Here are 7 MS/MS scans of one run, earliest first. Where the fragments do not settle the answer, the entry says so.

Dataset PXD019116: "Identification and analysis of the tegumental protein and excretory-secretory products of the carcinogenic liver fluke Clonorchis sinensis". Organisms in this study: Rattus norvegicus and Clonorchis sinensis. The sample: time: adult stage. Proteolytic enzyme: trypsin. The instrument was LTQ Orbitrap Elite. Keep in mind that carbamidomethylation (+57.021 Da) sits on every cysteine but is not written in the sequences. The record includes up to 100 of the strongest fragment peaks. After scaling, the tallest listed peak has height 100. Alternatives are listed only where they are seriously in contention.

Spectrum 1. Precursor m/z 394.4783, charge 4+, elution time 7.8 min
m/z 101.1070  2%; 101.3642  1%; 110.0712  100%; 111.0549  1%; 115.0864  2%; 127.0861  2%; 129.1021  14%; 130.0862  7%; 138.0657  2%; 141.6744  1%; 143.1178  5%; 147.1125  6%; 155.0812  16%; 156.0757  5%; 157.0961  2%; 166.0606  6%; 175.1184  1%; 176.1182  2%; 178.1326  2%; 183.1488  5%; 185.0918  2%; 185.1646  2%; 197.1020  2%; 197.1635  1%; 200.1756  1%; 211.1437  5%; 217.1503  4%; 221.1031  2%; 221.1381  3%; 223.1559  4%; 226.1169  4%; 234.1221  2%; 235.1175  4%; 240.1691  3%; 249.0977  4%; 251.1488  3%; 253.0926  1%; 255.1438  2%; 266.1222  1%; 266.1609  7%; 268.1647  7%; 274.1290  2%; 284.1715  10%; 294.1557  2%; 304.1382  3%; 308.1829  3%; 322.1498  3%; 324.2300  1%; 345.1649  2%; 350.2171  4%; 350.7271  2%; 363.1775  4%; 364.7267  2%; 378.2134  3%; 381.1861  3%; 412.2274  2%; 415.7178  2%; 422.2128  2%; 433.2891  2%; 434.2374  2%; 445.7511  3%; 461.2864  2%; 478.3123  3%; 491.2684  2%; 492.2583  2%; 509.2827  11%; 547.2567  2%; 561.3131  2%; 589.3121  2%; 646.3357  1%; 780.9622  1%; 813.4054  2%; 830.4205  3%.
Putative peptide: KVIHPGLPSHPQHK
ID confidence: 99%
Labelled peaks: 101.1070 a(1), 110.0712 immonium H, 127.0861 internal-PG-CO, 129.1021 y(1)-H2O, 130.0862 y(1)-NH3, 147.1125 y(1), 155.0812 internal-PG, 157.0961 internal-PS-CO, 185.0918 internal-PS, 200.1756 a(2), 211.1437 b(2)-NH3, 223.1559 internal-IH-CO, 226.1169 internal-PQ, 235.1175 internal-HP, 251.1488 internal-IH, 255.1438 y(4)^2+, 266.1222 internal-QH, 266.1609 y(2)-H2O, 268.1647 internal-PGL, 284.1715 y(2), 304.1382 internal-PSH-H2O, 308.1829 b(6)-NH3^2+, 322.1498 internal-PSH, 324.2300 b(3)-NH3, 350.2171 internal-VIH, 363.1775 internal-HPQ, 364.7267 b(7)-NH3^2+, 412.2274 y(3), 415.7178 y(7)^2+, 461.2864 b(4)-NH3, 478.3123 b(4), 491.2684 y(4)-H2O, 492.2583 y(4)-NH3, 509.2827 y(4), 547.2567 internal-PSHPQ, 589.3121 internal-PGLPSH, 646.3357 y(5), 813.4054 y(7)-NH3, 830.4205 y(7)

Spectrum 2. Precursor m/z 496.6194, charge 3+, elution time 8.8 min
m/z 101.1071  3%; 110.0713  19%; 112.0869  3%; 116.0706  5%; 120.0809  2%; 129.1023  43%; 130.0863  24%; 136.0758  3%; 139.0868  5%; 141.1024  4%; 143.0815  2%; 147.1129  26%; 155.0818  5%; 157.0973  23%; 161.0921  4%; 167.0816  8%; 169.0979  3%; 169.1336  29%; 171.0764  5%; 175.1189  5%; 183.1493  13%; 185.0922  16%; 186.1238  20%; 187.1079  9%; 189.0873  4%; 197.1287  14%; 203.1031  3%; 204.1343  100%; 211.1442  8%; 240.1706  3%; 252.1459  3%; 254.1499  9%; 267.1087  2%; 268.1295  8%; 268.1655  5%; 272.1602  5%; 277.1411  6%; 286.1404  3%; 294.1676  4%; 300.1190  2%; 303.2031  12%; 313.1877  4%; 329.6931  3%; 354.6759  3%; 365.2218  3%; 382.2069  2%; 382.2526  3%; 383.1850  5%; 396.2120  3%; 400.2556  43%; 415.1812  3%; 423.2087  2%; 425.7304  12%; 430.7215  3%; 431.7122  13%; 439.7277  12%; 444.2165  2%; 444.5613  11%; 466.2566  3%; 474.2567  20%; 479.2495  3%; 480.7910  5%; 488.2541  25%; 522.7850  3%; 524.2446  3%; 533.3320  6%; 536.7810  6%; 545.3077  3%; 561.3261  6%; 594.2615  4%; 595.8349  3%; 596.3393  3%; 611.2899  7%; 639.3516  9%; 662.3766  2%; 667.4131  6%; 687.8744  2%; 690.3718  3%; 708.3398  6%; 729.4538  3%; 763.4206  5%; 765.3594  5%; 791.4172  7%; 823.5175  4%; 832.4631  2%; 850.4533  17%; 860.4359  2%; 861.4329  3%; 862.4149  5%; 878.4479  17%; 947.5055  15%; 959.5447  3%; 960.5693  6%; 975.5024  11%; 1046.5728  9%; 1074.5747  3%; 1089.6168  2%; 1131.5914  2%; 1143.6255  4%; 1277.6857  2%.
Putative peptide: LPSTEHRPGIPVGK
ID confidence: 99%
Labelled peaks: 101.1071 immonium K, 110.0713 immonium H, 112.0869 immonium R-NH3, 129.1023 y(1)-H2O, 130.0863 y(1)-NH3, 147.1129 y(1), 183.1493 a(2), 186.1238 y(2)-H2O, 187.1079 y(2)-NH3, 204.1343 y(2), 211.1442 b(2), 254.1499 internal-PVG, 268.1295 internal-PST-H2O, 268.1655 internal-PGI, 286.1404 internal-PST, 303.2031 y(3), 400.2556 y(4), 415.1812 internal-PSTE, 423.2087 internal-EHR, 479.2495 b(9)-H2O^2+, 480.7910 y(9)^2+, 488.2541 b(9)^2+, 545.3077 y(10)^2+, 595.8349 y(11)^2+, 596.3393 y(11)^2+ iso1, 639.3516 y(12)^2+, 667.4131 y(7), 687.8744 y(13)^2+, 708.3398 internal-PSTEHR, 823.5175 y(8), 947.5055 a(9), 960.5693 y(9), 975.5024 b(9), 1089.6168 y(10), 1277.6857 y(12)

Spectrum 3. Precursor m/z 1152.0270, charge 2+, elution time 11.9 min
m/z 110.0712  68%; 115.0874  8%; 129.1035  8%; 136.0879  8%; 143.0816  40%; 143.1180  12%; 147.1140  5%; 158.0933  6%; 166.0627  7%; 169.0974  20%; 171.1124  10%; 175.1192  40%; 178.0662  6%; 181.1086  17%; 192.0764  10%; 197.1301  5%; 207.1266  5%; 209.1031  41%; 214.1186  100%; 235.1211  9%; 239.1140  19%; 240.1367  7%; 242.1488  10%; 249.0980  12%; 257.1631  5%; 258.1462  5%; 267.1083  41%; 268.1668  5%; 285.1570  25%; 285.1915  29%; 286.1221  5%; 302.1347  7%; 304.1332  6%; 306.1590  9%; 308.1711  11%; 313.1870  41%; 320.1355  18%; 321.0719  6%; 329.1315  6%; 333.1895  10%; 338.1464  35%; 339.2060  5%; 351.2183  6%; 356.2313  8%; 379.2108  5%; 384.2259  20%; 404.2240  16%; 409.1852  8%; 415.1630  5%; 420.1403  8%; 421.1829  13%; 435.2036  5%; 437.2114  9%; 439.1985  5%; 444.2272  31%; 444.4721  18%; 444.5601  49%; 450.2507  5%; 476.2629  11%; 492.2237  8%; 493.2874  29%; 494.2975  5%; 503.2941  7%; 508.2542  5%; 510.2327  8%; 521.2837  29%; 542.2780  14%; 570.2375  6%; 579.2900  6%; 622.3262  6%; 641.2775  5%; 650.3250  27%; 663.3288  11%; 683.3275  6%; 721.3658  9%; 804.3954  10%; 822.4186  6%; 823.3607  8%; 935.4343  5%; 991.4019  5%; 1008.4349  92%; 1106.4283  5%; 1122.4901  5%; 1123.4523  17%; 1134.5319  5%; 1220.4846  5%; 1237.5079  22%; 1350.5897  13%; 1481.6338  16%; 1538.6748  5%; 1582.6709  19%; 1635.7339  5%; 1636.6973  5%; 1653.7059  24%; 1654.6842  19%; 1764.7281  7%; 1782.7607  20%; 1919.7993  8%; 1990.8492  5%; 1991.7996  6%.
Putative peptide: AAAVAHEATMINN(deam)GQCCVAGTR
ID confidence: 99%
Labelled peaks: 110.0712 immonium H, 115.0874 a(2), 143.0816 b(2), 143.1180 internal-AV-CO, 158.0933 y(1)-NH3, 171.1124 internal-AV, 175.1192 y(1), 181.1086 internal-AH-CO, 209.1031 internal-AH, 214.1186 b(3), 239.1140 internal-HE-CO, 242.1488 internal-AAV, 249.0980 internal-HE-H2O, 267.1083 internal-HE, 285.1915 a(4), 286.1221 internal-ATM-H2O, 302.1347 internal-EAT, 304.1332 internal-ATM, 308.1711 internal-VAH, 313.1870 b(4), 320.1355 internal-AHE-H2O, 333.1895 y(3), 338.1464 internal-AHE, 356.2313 a(5), 379.2108 internal-AVAH, 384.2259 b(5), 404.2240 y(4), 409.1852 internal-AHEA, 420.1403 internal-CCV, 437.2114 internal-VAHE, 493.2874 a(6), 503.2941 y(5), 521.2837 b(6), 650.3250 b(7), 663.3288 y(6), 721.3658 b(8), 804.3954 b(9)-H2O, 822.4186 b(9), 823.3607 y(7), 935.4343 b(10)-H2O, 991.4019 y(9)-NH3, 1008.4349 y(9), 1106.4283 y(10)-NH3, 1123.4523 y(10), 1220.4846 y(11)-NH3, 1237.5079 y(11), 1350.5897 y(12), 1481.6338 y(13), 1582.6709 y(14), 1636.6973 y(15)-NH3, 1653.7059 y(15), 1764.7281 y(16)-H2O, 1782.7607 y(16), 1919.7993 y(17), 1990.8492 y(18)

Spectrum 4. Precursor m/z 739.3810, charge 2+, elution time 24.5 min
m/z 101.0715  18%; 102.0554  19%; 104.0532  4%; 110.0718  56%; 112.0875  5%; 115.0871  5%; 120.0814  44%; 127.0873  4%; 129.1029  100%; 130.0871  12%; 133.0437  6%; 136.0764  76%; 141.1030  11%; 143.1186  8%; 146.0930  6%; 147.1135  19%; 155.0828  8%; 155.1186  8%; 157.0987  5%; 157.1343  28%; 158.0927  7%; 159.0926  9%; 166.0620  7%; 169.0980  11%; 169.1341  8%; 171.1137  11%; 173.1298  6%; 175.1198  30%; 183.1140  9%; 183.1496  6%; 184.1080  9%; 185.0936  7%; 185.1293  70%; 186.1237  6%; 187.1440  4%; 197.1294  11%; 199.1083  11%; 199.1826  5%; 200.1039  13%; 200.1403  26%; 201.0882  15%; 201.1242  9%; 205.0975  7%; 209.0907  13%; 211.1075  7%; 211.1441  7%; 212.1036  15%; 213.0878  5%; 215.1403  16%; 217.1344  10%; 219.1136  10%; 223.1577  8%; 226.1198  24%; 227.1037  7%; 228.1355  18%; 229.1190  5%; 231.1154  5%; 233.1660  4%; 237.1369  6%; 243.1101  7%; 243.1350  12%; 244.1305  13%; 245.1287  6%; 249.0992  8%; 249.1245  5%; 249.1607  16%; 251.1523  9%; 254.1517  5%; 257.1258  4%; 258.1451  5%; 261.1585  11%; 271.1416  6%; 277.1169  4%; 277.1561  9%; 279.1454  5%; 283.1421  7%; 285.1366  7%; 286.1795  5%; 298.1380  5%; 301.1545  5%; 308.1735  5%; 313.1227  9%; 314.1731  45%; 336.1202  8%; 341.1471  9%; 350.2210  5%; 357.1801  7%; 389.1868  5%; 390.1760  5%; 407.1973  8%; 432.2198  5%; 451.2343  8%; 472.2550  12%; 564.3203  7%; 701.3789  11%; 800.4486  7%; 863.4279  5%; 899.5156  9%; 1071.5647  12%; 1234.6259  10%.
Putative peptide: DKYGDVVHLFER
ID confidence: 98%
Labelled peaks: 102.0554 immonium E, 110.0718 immonium H, 112.0875 immonium R-NH3, 120.0814 immonium F, 136.0764 immonium Y, 158.0927 y(1)-NH3, 175.1198 y(1), 226.1198 b(2)-H2O, 227.1037 b(2)-NH3, 244.1305 b(2), 314.1731 internal-DVV, 336.1202 internal-YGD, 350.2210 internal-VHL, 389.1868 b(3)-H2O, 390.1760 b(3)-NH3, 407.1973 b(3), 451.2343 y(3), 564.3203 y(4), 701.3789 y(5), 800.4486 y(6), 899.5156 y(7), 1071.5647 y(9), 1234.6259 y(10)

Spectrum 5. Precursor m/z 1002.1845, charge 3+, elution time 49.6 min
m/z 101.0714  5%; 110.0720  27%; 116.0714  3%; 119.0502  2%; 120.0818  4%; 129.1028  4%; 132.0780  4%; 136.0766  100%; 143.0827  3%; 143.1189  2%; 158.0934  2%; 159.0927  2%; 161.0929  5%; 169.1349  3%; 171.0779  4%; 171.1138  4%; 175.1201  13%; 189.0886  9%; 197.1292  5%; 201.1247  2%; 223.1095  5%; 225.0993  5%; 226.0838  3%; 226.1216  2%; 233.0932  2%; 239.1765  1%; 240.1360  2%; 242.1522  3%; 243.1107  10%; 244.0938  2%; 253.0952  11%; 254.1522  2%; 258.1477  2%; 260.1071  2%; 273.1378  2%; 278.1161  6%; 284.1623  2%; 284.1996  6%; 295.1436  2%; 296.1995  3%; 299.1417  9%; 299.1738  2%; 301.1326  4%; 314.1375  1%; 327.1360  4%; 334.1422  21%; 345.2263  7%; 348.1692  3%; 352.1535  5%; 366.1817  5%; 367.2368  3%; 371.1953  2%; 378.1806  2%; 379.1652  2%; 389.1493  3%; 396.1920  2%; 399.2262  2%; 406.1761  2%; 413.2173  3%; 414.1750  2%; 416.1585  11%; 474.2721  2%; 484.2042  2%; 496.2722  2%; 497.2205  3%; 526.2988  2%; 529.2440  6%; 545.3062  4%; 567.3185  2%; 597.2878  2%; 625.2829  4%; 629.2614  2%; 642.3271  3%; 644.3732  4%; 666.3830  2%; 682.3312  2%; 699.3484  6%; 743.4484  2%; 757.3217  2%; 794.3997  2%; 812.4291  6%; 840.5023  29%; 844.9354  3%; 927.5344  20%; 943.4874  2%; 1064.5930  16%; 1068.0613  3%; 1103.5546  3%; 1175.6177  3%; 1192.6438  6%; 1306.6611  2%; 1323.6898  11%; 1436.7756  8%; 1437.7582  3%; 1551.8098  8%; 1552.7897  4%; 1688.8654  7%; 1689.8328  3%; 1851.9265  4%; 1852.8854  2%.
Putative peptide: TSYYNQLGLLYHDIMQHSPVVAEAVR
ID confidence: 99%
Labelled peaks: 101.0714 immonium Q, 110.0720 immonium H, 136.0766 immonium Y, 143.1189 internal-LG-CO, 158.0934 y(1)-NH3, 161.0929 a(2), 169.1349 internal-PV-CO, 171.0779 b(2)-H2O, 171.1138 internal-LG, 175.1201 y(1), 189.0886 b(2), 197.1292 internal-PV, 225.0993 internal-HS, 242.1522 internal-QL, 243.1107 internal-NQ, 253.0952 internal-HD, 260.1071 internal-MQ, 273.1378 internal-YH-CO, 278.1161 internal-YN, 284.1623 internal-SPV, 284.1996 internal-LGL, 296.1995 internal-PVV, 299.1417 internal-YY-CO, 299.1738 internal-QLG, 301.1326 internal-YH, 327.1360 internal-YY, 334.1422 b(3)-H2O, 345.2263 y(3), 352.1535 b(3), 366.1817 internal-HDI, 367.2368 internal-PVVA, 371.1953 internal-VAEA, 399.2262 internal-VVAE, 406.1761 internal-YNQ, 413.2173 internal-NQLG, 416.1585 internal-YHD, 474.2721 y(4), 484.2042 internal-MQHS, 497.2205 internal-HDIM, 529.2440 internal-LYHD, 545.3062 y(5), 567.3185 internal-PVVAEA, 629.2614 b(5), 644.3732 y(6), 743.4484 y(7), 757.3217 b(6), 840.5023 y(8), 844.9354 y(15)^2+, 927.5344 y(9), 1064.5930 y(10), 1068.0613 y(19)^2+, 1175.6177 y(11)-NH3, 1192.6438 y(11), 1306.6611 y(12)-NH3, 1323.6898 y(12), 1436.7756 y(13), 1551.8098 y(14), 1688.8654 y(15), 1851.9265 y(16)

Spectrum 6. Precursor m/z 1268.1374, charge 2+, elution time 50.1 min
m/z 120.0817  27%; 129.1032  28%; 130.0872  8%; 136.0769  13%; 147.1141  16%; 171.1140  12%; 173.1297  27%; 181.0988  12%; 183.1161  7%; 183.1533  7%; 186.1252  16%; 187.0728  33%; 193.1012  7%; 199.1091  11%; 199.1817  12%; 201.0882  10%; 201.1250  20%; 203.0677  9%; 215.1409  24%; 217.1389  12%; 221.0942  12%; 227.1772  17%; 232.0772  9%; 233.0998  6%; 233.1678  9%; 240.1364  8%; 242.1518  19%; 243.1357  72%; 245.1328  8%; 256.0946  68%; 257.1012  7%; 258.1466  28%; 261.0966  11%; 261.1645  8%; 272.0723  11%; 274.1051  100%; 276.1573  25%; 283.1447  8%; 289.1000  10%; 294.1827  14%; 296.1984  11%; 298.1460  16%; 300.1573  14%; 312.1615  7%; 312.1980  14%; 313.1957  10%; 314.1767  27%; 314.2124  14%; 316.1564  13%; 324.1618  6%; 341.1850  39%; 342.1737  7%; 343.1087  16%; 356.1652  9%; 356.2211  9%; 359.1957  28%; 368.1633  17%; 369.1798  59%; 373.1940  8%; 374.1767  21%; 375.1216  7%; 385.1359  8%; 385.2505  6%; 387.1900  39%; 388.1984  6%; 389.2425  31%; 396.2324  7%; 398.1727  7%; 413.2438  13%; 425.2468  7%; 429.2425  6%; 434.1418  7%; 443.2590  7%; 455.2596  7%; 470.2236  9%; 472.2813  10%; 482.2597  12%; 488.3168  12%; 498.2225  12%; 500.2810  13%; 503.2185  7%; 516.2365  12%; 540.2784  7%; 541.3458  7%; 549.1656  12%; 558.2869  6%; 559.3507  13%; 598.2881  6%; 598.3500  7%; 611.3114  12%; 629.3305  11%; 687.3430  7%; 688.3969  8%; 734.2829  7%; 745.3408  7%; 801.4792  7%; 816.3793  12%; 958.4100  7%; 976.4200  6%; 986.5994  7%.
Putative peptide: ADSILEMLQCASDDGKLEAVLEK
ID confidence: 99%
Labelled peaks: 129.1032 y(1)-H2O, 130.0872 y(1)-NH3, 147.1141 y(1), 187.0728 b(2), 256.0946 b(3)-H2O, 258.1466 y(2)-H2O, 274.1051 b(3), 276.1573 y(2), 296.1984 internal-SIL-H2O, 300.1573 internal-EAV, 314.1767 internal-LEA, 314.2124 internal-SIL, 356.1652 internal-LEM-H2O, 356.2211 internal-ILE, 359.1957 a(4), 369.1798 b(4)-H2O, 373.1940 internal-MLQ, 374.1767 internal-LEM, 387.1900 b(4), 389.2425 y(3), 413.2438 internal-LEAV, 472.2813 a(5), 482.2597 b(5)-H2O, 488.3168 y(4), 500.2810 b(5), 541.3458 y(5)-H2O, 559.3507 y(5), 611.3114 b(6)-H2O, 688.3969 y(6), 801.4792 y(7), 986.5994 y(9)

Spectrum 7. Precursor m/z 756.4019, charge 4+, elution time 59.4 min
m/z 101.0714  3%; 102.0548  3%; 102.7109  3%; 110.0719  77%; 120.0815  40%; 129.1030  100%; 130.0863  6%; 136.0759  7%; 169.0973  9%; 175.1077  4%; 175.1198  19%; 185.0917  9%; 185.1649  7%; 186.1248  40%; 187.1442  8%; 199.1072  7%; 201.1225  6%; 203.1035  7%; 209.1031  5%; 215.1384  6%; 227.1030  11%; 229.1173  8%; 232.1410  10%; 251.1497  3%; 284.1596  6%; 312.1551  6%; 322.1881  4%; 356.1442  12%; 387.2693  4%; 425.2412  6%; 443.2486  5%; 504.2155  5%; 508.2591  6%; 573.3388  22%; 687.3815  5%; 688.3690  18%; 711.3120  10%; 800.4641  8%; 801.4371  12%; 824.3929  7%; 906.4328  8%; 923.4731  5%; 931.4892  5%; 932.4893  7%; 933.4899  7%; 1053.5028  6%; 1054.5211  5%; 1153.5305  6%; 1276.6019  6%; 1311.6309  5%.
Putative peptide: FGKPEEFAHLVETIIQNHMLN(deam)GEVIR
ID confidence: 80%
Labelled peaks: 101.0714 immonium Q, 102.0548 immonium E, 110.0719 immonium H, 120.0815 immonium F, 175.1198 y(1), 322.1881 internal-AHL, 356.1442 internal-PEE, 387.2693 y(3), 443.2486 internal-LVET, 573.3388 y(5), 688.3690 y(6), 711.3120 internal-PEEFAH, 801.4371 y(7), 906.4328 b(8), 932.4893 y(8), 933.4899 y(8) iso1, 1311.6309 y(11)